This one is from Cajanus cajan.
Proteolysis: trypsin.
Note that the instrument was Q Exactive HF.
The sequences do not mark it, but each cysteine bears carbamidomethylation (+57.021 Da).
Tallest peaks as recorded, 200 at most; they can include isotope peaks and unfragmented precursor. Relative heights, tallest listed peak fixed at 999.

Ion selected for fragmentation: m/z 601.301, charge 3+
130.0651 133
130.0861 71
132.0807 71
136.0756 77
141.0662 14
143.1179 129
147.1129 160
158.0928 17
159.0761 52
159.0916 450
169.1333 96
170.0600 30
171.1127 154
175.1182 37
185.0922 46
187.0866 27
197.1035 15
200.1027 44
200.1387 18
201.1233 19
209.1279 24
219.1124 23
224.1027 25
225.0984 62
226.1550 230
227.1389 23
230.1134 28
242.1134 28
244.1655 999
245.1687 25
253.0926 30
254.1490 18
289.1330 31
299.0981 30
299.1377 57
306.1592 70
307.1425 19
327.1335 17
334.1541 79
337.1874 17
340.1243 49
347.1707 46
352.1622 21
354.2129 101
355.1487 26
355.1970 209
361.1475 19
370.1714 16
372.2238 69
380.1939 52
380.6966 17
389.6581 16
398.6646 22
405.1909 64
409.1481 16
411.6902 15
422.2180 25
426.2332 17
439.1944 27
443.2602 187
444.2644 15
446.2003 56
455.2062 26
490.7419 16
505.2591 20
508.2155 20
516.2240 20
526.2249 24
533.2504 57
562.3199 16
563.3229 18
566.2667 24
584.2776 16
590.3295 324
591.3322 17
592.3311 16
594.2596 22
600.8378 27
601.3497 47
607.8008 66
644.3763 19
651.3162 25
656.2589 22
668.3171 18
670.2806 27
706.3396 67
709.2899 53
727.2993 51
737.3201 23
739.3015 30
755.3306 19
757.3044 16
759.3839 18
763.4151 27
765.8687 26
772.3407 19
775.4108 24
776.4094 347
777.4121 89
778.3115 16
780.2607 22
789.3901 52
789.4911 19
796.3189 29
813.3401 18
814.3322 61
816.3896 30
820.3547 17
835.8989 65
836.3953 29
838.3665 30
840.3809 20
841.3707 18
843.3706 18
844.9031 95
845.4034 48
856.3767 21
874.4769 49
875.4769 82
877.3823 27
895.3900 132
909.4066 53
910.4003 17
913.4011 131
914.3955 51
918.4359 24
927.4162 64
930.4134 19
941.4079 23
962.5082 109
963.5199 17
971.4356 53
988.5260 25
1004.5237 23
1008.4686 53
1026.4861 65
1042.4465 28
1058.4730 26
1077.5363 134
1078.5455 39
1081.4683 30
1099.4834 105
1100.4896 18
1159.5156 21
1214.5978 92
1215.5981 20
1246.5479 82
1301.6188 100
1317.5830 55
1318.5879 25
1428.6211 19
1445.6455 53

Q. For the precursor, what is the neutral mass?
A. Subtract 1.00728 from the m/z and multiply the result by 3: 1800.881 Da.

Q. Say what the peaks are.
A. y2 244.1655, W immonium 159.0916, y6 776.4094, y5 590.3295, y2-H2O 226.1550, b4-H2O 355.1970, y4 443.2602, y1 147.1129, b2 171.1127, y9 1077.5363, a2 143.1179, y8 962.5082, y3-H2O 354.2129, y11 1301.6188, y15++ 844.9031, y10 1214.5978, y6 iso1 777.4121, y7 875.4769, WF internal 334.1541, y1-NH3 130.0861, WF-CO internal 306.1592, y3 372.2238, y12-H2O++ 706.3396, y10++ 607.8008, y15-H2O++ 835.8989, b10 1026.4861, WFA internal 405.1909, b9 927.4162, SH internal 225.0984, WFAQ internal 533.2504, b10-H2O 1008.4686, b9-H2O 909.4066, y6-NH3++ 380.1939, GT internal 159.0761, SHD internal 340.1243, y15++ iso1 845.4034, FAQ internal 347.1707, AQ internal 200.1027, y9 iso1 1078.5455, HD internal 253.0926, y14++ 816.3896, y15-H2O++ iso1 836.3953, TQ internal 230.1134, HDSV internal 439.1944, y13++ 765.8687, b9-H2O++ 455.2062, y2 iso1 245.1687, y11++ 651.3162, FA internal 219.1124, y2-NH3 227.1389, y10 iso1 1215.5981, b8 840.3809, b3-H2O 254.1490, y6-NH3 759.3839, y8 iso1 963.5199, y4-NH3 426.2332, y6-NH3++ iso1 380.6966, y5 iso1 591.3322, b8-H2O++ 411.6902, y4 iso1 444.2644, SH-CO internal 197.1035, GT-H2O internal 141.0662

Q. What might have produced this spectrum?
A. LGTTQSHDSVWFAQPK, 0.99

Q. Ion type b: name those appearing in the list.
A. b2, b8, b9 and b10.

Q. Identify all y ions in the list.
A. y1, y2, y3, y4, y5, y6, y7, y8, y9, y10, y11, y13, y14 and y15.